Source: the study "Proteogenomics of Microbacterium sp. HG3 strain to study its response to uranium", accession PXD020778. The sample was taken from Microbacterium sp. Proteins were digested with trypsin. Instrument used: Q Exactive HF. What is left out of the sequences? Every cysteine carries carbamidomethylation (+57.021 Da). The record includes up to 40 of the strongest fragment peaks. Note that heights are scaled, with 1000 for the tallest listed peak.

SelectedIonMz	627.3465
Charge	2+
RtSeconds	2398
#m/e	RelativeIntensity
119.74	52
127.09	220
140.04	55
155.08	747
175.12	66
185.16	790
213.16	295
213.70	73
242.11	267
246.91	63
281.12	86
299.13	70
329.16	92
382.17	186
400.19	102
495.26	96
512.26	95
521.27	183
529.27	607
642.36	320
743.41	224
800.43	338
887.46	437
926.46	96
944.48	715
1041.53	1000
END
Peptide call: IVPGSGTITVN[Ammonia-loss]GR - possible, 60%; alternatively LVPGSGTITVN[Ammonia-loss]GR - unlikely, 15%
Leucine and isoleucine cannot be told apart here.
Peak annotations (top candidate):
ion	m/z
int PG-CO	127.09
int PG	155.08
y1	175.12
a2	185.16
b2	213.16
int PGS	242.11
int PGSG	299.13
y3	329.16
int PGSGT	400.19
y11-H2O^2	512.26
y11^2	521.27
y5	529.27
y6	642.36
y7	743.41
y8	800.43
y9	887.46
y10-H2O	926.46
y10	944.48
y11	1041.53